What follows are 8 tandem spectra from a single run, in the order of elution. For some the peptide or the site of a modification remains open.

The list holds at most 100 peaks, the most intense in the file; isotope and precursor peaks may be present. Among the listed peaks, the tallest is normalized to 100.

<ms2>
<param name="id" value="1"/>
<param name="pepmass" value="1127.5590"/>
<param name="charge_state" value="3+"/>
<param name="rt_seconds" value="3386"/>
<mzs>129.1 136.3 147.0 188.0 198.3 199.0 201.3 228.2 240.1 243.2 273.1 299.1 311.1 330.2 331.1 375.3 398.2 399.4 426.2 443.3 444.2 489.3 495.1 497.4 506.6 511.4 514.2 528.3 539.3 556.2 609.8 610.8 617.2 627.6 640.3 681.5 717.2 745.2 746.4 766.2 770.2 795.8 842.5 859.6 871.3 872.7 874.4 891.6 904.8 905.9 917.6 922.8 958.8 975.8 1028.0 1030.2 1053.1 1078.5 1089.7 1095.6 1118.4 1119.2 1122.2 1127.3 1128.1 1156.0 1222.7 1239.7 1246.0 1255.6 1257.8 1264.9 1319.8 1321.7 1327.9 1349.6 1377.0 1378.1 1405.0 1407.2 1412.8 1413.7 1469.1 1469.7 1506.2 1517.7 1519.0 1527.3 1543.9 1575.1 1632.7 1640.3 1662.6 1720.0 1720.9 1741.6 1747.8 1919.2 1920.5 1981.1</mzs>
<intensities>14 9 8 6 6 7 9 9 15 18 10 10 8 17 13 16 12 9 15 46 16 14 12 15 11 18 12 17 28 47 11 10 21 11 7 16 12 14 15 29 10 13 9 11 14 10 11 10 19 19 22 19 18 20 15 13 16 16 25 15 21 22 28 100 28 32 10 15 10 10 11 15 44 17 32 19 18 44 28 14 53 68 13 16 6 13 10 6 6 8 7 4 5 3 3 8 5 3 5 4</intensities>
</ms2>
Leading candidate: LSQNIAVQTDFKTADSEVNTDQDIEKNLDK picked at isotope +1
Confidence in the match: 99%
Lower-ranked matches: none
Intensity explained: 31% | Observed mass: 3379.655 Da (M+1 peak)
Interpreted peaks:
m/z 129.1: y1-H2O
m/z 147.0: y1
m/z 188.0: y3 2+
m/z 311.1: b3-H2O
m/z 375.3: y3
m/z 443.3: b4
m/z 444.2: b4 iso1
m/z 489.3: y4
m/z 539.3: b5-NH3
m/z 556.2: b5
m/z 617.2: y5
m/z 746.4: y6
m/z 766.2: y13 2+
m/z 842.5: y7-NH3
m/z 859.6: y7
m/z 874.4: y15 2+
m/z 1089.7: y29 3+
m/z 1156.0: y20 2+
m/z 1327.9: y23 2+
m/z 1377.0: y24 2+
m/z 1412.8: y25 2+
m/z 1469.7: y26 2+
m/z 1517.7: b14
m/z 1632.7: b15
m/z 1720.0: b16
m/z 1720.9: b16 iso1
m/z 1747.8: y15

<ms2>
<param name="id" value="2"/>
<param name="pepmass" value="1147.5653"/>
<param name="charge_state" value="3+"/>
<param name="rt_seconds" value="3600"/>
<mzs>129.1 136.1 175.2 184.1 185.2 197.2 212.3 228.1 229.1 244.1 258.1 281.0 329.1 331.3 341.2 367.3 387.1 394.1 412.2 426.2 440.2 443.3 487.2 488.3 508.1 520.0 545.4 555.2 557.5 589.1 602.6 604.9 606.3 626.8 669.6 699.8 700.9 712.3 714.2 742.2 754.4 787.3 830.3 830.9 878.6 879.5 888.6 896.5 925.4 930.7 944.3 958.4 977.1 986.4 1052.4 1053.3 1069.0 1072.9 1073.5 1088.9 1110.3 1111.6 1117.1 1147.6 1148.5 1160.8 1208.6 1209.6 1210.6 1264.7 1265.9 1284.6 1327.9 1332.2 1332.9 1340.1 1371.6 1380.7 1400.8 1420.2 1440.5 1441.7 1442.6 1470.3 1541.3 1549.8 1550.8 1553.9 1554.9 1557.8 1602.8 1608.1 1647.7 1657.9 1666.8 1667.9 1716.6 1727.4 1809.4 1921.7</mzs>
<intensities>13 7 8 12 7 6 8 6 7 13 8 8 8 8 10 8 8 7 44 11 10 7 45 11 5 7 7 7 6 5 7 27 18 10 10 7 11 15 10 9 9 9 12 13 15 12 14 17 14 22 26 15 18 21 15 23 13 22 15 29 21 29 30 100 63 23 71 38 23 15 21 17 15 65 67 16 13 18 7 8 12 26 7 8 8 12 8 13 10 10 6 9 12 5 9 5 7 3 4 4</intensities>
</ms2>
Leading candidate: NSEKFEKPENEIEAQLICEPPINGSSTPNPK picked at isotope +1
Confidence in the match: 80%
Lower-ranked matches: NSEKFEKPEN[+0.9840]EIEAQLICEPPINGSSTPNPK (5%); NSEKFEKPENEIEAQ[+0.9840]LICEPPINGSSTPNPK (5%)
A deamidated peptide is hard to tell from a heavier isotope of the unmodified one.
Observed mass: 3439.674 Da (M+1 peak)
Interpreted peaks under the best match:
m/z 129.1: y1-H2O
m/z 184.1: b2-H2O
m/z 228.1: y4 2+
m/z 244.1: y2
m/z 331.3: b3
m/z 341.2: y3-NH3
m/z 508.1: y10 2+
m/z 545.4: b9 2+
m/z 589.1: b5-NH3
m/z 602.6: b10 2+
m/z 604.9: y12 2+
m/z 606.3: b5
m/z 669.6: y13 2+
m/z 712.3: y7-H2O
m/z 787.3: y8
m/z 878.6: b15-H2O 2+
m/z 944.3: b16 2+
m/z 1052.4: b18 2+
m/z 1111.6: y11
m/z 1208.6: y12
m/z 1209.6: y12 iso1
m/z 1440.5: y14
m/z 1553.9: y15
m/z 1554.9: y15 iso1
m/z 1647.7: b30 2+
m/z 1666.8: y16
m/z 1667.9: y16 iso1

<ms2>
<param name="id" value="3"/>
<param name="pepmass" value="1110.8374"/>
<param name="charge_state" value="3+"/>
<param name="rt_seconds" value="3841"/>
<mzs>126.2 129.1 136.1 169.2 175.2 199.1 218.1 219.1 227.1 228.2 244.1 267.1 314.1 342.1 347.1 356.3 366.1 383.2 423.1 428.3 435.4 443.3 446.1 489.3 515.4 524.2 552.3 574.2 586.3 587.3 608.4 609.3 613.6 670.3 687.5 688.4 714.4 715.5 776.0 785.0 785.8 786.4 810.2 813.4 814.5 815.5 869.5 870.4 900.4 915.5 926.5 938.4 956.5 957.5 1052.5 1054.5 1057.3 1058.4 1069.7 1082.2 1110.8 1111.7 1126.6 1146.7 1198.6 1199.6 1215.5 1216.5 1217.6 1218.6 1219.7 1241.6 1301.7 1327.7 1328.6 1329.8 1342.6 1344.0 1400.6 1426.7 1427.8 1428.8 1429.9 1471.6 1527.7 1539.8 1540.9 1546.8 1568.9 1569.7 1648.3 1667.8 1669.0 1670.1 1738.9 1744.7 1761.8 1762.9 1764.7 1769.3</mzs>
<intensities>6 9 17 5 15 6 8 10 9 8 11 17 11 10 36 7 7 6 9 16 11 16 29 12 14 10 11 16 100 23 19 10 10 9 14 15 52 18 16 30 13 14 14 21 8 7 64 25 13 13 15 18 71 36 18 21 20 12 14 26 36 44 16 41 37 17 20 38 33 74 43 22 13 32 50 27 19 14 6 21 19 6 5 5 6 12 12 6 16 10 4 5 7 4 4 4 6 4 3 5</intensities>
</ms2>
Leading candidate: HEVWGSNQNYICN[+0.9840]TDPETDGLSPSVASPSPK
Confidence in the match: 40%
Lower-ranked matches: HEVWGSNQNYICNTDPETDGLSPSVASPSPK picked at isotope +1 (40%)
A deamidated peptide is hard to tell from a heavier isotope of the unmodified one.
Observed mass: 3329.490 Da
Interpreted peaks under the best match:
m/z 129.1: y1-H2O
m/z 136.1: Imm-Y
m/z 244.1: y2
m/z 267.1: b2
m/z 366.1: b3
m/z 428.3: y4
m/z 435.4: y9 2+
m/z 515.4: y5
m/z 524.2: a4
m/z 552.3: b4
m/z 586.3: y6
m/z 587.3: y6 iso1
m/z 608.4: b10 2+
m/z 776.0: y16-H2O 2+
m/z 785.0: y16 2+
m/z 810.2: b7
m/z 869.5: y9
m/z 870.4: y9 iso1
m/z 938.4: b8
m/z 956.5: y10
m/z 957.5: y10 iso1
m/z 1052.5: b9 or y11-NH3
m/z 1069.7: y11
m/z 1126.6: y12
m/z 1198.6: b10-NH3
m/z 1199.6: b10-NH3 iso1
m/z 1215.5: b10
m/z 1241.6: y13
m/z 1328.6: b11
m/z 1329.8: b11 iso1
m/z 1342.6: y14
m/z 1471.6: y15
m/z 1546.8: b13
m/z 1568.9: y16
m/z 1569.7: y16 iso1
m/z 1744.7: b15-H2O

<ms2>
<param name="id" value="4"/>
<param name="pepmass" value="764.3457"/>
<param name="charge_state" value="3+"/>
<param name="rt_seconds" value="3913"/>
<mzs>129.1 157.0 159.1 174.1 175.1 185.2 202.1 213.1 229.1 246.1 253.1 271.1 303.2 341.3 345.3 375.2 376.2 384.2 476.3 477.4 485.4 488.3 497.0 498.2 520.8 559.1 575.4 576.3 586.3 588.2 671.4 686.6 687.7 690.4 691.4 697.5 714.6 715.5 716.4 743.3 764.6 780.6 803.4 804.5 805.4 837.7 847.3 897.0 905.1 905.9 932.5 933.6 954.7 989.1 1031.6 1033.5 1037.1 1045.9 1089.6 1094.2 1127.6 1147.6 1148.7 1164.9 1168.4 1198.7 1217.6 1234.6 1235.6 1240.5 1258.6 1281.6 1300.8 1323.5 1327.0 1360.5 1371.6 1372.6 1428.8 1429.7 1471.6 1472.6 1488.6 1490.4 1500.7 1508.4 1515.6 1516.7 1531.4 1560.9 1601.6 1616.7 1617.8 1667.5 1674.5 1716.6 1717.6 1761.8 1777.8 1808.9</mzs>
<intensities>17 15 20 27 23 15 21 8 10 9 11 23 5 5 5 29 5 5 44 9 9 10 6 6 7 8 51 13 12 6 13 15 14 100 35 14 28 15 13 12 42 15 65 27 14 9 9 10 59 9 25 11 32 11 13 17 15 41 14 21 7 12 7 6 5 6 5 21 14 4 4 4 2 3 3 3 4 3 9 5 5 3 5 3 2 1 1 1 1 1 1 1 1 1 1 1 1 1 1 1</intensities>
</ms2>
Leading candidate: unknown
Observed mass: 2290.015 Da

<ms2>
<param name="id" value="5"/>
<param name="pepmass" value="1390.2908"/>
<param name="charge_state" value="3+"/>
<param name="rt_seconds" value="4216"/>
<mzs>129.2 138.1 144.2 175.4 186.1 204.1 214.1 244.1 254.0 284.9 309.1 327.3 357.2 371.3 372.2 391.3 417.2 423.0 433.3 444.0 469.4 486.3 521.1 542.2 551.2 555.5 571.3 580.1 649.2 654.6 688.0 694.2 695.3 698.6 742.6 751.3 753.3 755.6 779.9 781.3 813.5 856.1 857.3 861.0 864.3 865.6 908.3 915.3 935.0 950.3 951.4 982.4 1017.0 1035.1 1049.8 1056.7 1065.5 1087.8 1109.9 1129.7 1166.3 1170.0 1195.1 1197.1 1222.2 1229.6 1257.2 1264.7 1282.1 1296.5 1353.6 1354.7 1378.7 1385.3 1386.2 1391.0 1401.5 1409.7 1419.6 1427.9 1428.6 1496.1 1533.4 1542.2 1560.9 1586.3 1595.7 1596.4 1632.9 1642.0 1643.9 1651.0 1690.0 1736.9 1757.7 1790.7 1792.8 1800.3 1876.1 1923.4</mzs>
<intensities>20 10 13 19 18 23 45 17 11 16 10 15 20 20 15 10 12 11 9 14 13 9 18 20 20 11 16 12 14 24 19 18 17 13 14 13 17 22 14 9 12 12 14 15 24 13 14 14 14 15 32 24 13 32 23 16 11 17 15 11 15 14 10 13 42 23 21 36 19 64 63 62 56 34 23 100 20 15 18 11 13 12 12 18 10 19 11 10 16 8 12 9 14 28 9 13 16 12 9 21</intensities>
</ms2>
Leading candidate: NVLGWQDANSTEFDPTTSHPVVVDMPEHNPGQ[Deamidated]M[Oxidation]GGTMR
Confidence in the match: 85%
Lower-ranked matches: NVLGWQDANSTEFDPTTSHPVVVDMPEHNPGQ[Deamidated]MGGTM[Oxidation]R (5%)
The fragments leave the site open.
Precursor error: +3.5 ppm | Intensity explained: 21% | Observed mass: 4167.851 Da
Interpreted peaks under the best match:
m/z 175.4: y1
m/z 186.1: a2
m/z 204.1: y3 2+
m/z 214.1: b2
m/z 327.3: b3
m/z 521.1: y5
m/z 813.5: b7
m/z 951.4: y9
m/z 1035.1: y19 2+
m/z 1065.5: y10
m/z 1296.5: y24 2+
m/z 1419.6: b26 2+
m/z 1427.9: y26 2+
m/z 1428.6: y13
m/z 1586.3: y29 2+
m/z 1757.7: b16-H2O
m/z 1800.3: y33 2+
m/z 1923.4: b36-H2O 2+

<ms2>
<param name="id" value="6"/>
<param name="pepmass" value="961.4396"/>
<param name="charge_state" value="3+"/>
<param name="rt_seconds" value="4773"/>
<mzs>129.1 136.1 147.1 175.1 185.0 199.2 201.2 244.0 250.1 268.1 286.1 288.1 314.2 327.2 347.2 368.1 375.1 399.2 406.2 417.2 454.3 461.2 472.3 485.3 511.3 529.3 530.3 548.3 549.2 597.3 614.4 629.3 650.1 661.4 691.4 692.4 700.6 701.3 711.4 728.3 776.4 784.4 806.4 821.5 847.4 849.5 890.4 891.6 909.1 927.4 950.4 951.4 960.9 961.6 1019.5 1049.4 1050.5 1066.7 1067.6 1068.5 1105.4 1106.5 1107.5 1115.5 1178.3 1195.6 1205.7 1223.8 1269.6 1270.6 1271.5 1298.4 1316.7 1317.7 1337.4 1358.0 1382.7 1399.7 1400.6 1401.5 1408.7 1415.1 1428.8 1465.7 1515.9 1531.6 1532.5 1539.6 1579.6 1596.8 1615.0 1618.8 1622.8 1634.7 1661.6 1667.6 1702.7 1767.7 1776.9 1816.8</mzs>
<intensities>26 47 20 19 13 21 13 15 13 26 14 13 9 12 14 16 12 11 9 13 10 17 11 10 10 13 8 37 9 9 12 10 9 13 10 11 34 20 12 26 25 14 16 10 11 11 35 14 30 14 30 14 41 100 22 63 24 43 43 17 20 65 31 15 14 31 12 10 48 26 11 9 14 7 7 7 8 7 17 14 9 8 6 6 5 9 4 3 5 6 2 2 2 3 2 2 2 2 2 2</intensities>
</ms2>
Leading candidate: LAEGSAYEEVPTSM[Oxidation]MYSENDISNSIK picked at isotope +1
Confidence in the match: 55%
Lower-ranked matches: LAEGSAYEEVPTSMM[Oxidation]YSENDISNSIK picked at isotope +1 (35%)
The fragments leave the site open.
Observed mass: 2881.297 Da (M+1 peak)
Interpreted peaks under the best match:
m/z 129.1: y1-H2O
m/z 136.1: Imm-Y
m/z 147.1: y1
m/z 185.0: b2
m/z 286.1: a3
m/z 314.2: b3
m/z 347.2: y3
m/z 461.2: y4
m/z 511.3: b6-H2O
m/z 529.3: b6
m/z 548.3: y5
m/z 549.2: y5 iso1
m/z 661.4: y6
m/z 692.4: b7
m/z 701.3: y12 2+
m/z 776.4: y7
m/z 890.4: y8
m/z 891.6: y8 iso1
m/z 950.4: b9
m/z 951.4: b9 iso1
m/z 1019.5: y9
m/z 1049.4: b10
m/z 1050.5: b10 iso1
m/z 1106.5: y10
m/z 1107.5: y10 iso1
m/z 1269.6: y11
m/z 1270.6: y11 iso1
m/z 1382.7: y12-H2O
m/z 1400.6: y12
m/z 1401.5: y12 iso1
m/z 1634.7: y14

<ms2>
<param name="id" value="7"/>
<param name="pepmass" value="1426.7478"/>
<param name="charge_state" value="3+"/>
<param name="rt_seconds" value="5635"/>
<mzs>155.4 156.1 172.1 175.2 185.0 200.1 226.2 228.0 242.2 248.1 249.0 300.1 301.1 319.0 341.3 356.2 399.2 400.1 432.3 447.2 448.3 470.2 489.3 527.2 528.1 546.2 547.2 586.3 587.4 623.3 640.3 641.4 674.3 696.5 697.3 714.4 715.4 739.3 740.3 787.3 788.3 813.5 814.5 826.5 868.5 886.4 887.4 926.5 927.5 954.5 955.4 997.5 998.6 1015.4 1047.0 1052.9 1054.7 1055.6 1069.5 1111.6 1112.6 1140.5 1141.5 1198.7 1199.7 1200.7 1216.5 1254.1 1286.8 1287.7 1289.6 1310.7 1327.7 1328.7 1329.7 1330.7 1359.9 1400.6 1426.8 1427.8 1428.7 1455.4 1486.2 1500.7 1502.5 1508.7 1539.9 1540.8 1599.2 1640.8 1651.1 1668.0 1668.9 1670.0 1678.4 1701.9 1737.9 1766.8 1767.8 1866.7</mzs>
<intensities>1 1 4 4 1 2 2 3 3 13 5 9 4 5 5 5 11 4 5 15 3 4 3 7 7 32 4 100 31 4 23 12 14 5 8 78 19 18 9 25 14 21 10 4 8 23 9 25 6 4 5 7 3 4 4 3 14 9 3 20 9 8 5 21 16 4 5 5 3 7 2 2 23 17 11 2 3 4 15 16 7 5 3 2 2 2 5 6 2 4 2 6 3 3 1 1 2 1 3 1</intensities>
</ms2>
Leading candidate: QAALKSARDM[Oxidation]WADYILFVDADNLILNPDTLSLLIAENK picked at isotope +1
Confidence in the match: 40%
Lower-ranked matches: none
Observed mass: 4277.222 Da (M+1 peak)
Interpreted peaks:
m/z 172.1: a2
m/z 200.1: b2
m/z 300.1: b6 2+
m/z 356.2: a4
m/z 714.4: y13 2+
m/z 826.5: b8
m/z 1198.7: y11-H2O
m/z 1199.7: y11-H2O iso1
m/z 1327.7: b12-H2O or y24 2+
m/z 1540.8: y14

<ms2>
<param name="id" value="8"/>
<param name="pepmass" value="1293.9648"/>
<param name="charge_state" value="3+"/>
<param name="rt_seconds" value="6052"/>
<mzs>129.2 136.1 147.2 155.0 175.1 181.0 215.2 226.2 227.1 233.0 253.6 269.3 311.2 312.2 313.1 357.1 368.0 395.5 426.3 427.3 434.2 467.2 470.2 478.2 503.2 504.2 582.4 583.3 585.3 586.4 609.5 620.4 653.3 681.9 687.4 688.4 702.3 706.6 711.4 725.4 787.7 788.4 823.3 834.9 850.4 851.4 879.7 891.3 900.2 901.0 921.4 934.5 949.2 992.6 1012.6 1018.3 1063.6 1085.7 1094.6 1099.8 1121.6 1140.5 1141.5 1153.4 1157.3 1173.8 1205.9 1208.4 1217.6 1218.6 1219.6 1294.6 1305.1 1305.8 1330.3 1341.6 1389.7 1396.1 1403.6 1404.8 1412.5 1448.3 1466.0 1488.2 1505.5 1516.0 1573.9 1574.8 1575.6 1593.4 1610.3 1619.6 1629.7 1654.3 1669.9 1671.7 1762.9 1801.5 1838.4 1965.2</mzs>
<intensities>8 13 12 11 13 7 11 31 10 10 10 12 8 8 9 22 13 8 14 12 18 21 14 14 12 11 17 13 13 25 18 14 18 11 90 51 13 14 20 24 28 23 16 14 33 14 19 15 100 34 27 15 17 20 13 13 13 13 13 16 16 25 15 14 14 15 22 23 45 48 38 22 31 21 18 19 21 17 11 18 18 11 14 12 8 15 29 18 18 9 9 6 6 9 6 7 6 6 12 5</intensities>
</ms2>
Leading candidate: TSQFGVGSFQTPSSFSSM[Oxidation]SLPGAPTASPGAAAYPSLTNR picked at isotope +2
Confidence in the match: 70%
Lower-ranked matches: TSQ[Deamidated]FGVGSFQTPSSFSSM[Oxidation]SLPGAPTASPGAAAYPSLTNR picked at isotope +1 (10%); TSQFGVGSFQ[Deamidated]TPSSFSSM[Oxidation]SLPGAPTASPGAAAYPSLTNR picked at isotope +1 (5%)
A deamidated peptide is hard to tell from a heavier isotope of the unmodified one.
Observed mass: 3878.873 Da (M+2 peak)
Interpreted peaks under the best match:
m/z 136.1: Imm-Y
m/z 175.1: y1
m/z 503.2: y4
m/z 609.5: y12 2+
m/z 620.4: b6
m/z 687.4: y6
m/z 688.4: y6 iso1
m/z 850.4: y7
m/z 851.4: y7 iso1
m/z 900.2: y19 2+
m/z 921.4: y8
m/z 992.6: y9
m/z 1063.6: y10
m/z 1140.5: b11
m/z 1141.5: b11 iso1
m/z 1153.4: b23 2+
m/z 1217.6: y12
m/z 1573.9: y16
m/z 1574.8: y16 iso1
m/z 1629.7: y33 2+

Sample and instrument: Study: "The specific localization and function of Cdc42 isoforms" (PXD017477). Biological source: Homo sapiens. Sample conditions: strain: HEK; material: cell lysate; extract: GFP-Trap immunoprecipitation, on-bead trypsin/LysC digest; time: 2 days after transfection. The peptides come from proteins digested with trypsin. The instrument in this experiment was Orbitrap Fusion; ions were fragmented by HCD. Fragment tolerance: 0.5 m/z.